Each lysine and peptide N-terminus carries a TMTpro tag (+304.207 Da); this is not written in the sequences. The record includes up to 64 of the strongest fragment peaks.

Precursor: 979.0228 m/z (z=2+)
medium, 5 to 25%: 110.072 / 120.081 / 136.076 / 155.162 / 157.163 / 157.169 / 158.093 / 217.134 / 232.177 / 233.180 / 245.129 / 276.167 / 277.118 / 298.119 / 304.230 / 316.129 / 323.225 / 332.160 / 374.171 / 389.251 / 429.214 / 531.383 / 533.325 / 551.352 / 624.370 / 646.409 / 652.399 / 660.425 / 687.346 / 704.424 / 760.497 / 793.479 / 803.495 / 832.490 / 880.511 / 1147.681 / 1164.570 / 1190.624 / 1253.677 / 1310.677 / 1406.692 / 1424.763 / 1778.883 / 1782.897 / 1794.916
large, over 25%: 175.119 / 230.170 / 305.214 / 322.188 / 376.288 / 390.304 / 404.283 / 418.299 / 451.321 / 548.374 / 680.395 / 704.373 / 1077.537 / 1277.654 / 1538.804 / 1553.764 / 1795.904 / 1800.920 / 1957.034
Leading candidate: VFEISPFEPW[Dioxidation]ITR (high, 90%)
Theoretical neutral mass: 1956.0318 Da | Bonds covered: 9 of 12 | Residues the ladder does not order: P6-E8, P9-W10
Interpreted peaks: 120.081 -> imm F | 158.093 -> y(1)-NH3 | 175.119 -> y(1) | 217.134 -> internal PF-CO | 245.129 -> internal PF | 276.167 -> y(2) | 277.118 -> internal FE | 305.214 -> intact tag | 316.129 -> internal PW[Dioxidation] | 332.160 -> internal W[Dioxidation]I | 374.171 -> internal PFE | 376.288 -> a(1) | 389.251 -> y(3) | 404.283 -> b(1) | 429.214 -> internal PW[Dioxidation]I | 551.352 -> b(2) | 652.399 -> a(3) | 680.395 -> b(3) | 687.346 -> y(5)-NH3 | 704.373 -> y(5) | 793.479 -> b(4) | 880.511 -> b(5) | 1077.537 -> y(8) | 1164.570 -> y(9) | 1253.677 -> b(8) | 1277.654 -> y(10) | 1406.692 -> y(11) | 1553.764 -> y(12) | 1957.034 -> precursor

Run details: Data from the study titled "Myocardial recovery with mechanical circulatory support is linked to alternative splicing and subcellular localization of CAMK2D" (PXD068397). The sample comes from Homo sapiens. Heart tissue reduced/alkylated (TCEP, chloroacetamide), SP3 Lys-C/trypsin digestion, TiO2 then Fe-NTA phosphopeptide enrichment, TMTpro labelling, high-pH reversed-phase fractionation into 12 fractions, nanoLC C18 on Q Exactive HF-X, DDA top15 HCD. The proteins were cleaved with trypsin. Note that the instrument was Q Exactive HF-X. The peak lists were processed by MaxQuant, which moves fragments of known charge to their 1+ m/z.